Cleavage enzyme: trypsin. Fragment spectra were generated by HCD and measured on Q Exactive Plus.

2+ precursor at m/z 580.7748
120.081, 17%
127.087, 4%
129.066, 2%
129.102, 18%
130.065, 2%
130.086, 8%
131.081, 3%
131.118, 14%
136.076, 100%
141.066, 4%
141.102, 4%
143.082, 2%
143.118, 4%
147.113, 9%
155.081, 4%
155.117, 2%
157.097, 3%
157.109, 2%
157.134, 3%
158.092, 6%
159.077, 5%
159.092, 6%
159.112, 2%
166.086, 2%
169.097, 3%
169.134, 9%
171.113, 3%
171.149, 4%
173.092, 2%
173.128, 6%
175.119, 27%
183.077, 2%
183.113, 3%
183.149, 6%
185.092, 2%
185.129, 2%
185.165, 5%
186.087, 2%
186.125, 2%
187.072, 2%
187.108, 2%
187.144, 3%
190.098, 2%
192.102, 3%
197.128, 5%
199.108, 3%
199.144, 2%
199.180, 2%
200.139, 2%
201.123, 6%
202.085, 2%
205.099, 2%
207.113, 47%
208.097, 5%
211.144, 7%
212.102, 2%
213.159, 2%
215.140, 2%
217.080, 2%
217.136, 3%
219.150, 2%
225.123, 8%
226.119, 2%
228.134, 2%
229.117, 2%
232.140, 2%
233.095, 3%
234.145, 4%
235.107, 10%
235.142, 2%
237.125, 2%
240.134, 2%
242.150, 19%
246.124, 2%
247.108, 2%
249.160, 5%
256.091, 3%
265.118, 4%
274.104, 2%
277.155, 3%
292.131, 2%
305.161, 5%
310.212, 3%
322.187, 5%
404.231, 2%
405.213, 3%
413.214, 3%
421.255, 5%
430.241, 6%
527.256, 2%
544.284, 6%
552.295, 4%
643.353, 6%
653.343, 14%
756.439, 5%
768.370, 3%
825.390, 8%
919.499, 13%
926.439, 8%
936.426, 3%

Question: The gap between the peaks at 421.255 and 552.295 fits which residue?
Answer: The spacing comes out at 131.040. That corresponds to methionine (M), residue mass 131.040.

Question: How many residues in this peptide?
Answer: The peptide is 10 residues long.

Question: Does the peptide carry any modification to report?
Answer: None to report.

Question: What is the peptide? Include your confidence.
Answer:
* AYTGDTMVFR (99%)

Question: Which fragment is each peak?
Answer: 175.119 is y(1), 322.187 is y(2), 421.255 is y(3), 552.295 is y(4), 653.343 is y(5), 768.370 is y(6), 825.390 is y(7), 926.439 is y(8), 235.107 is b(2), 157.109 is y(1)-H2O, 158.092 is y(1)-NH3, 305.161 is y(2)-NH3, 404.231 is y(3)-NH3, 207.113 is a(2), 131.081 is internal TG-CO, 141.066 is internal TG-H2O, 159.077 is internal TG, 205.099 is internal TM-CO, 217.080 is internal DT, 233.095 is internal TM, 237.125 is internal YT-CO, 247.108 is internal YT-H2O, 256.091 is internal TGD-H2O, 265.118 is internal YT, 274.104 is internal TGD, 120.081 is F immonium, 136.076 is Y immonium

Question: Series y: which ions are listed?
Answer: y1, y2, y3, y4, y5, y6, y7 and y8.

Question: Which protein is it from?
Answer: Plastocyanin-like domain-containing protein (NITMOv2_3987, A0A0K2GHG1, Nitrospira moscoviensis), residues 1138 to 1147; number of other genes with the same peptide: 2.

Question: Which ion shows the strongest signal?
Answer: The signal at m/z 136.076 is annotated Y immonium: the immonium ion of tyrosine.